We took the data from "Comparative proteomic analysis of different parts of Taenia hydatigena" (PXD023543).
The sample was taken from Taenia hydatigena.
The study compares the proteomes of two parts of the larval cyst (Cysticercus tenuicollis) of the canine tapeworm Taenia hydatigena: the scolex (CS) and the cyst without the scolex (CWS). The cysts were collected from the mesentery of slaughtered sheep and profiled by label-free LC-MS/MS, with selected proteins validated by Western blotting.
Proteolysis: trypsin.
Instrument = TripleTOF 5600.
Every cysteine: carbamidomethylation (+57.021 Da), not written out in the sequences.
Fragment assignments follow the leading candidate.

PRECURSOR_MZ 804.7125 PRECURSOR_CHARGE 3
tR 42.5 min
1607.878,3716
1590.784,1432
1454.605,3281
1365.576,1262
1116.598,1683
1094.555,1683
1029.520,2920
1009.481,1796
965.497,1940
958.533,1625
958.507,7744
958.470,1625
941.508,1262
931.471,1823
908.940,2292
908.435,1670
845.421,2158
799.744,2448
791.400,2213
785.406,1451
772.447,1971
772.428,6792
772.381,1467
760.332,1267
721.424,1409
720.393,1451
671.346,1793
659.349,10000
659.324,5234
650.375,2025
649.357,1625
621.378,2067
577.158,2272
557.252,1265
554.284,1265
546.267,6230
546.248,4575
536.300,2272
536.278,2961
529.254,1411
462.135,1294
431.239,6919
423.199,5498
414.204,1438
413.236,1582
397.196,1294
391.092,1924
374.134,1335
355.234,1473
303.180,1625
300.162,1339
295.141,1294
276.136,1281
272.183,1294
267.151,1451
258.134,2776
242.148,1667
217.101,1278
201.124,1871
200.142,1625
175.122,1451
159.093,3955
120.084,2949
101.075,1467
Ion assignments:
| m/z | ion |
|---|---|
| 120.08 | immonium F |
| 159.09 | immonium W |
| 175.12 | y1 |
| 242.15 | int. QL |
| 267.15 | a2 |
| 276.14 | int. FQ |
| 295.14 | b2 |
| 303.18 | y2 |
| 355.23 | int. QLI |
| 391.09 | int. DCD |
| 413.24 | int. LIAD |
| 414.20 | y3-NH3 |
| 423.20 | b3 |
| 431.24 | y3 |
| 536.28 | b4 |
| 546.27 | y4 |
| 659.35 | y5 |
| 772.43 | y6 |
| 958.51 | y7 |
| 1116.60 | y9 |
| 1365.58 | b12-H2O |
| 1454.61 | b13 |
Top candidate: FFQLIADCDDASAWLLDQQR (near certain, 99%)
Error: -2.5 ppm
Explained intensity: 48%
Bonds covered: 11 of 19
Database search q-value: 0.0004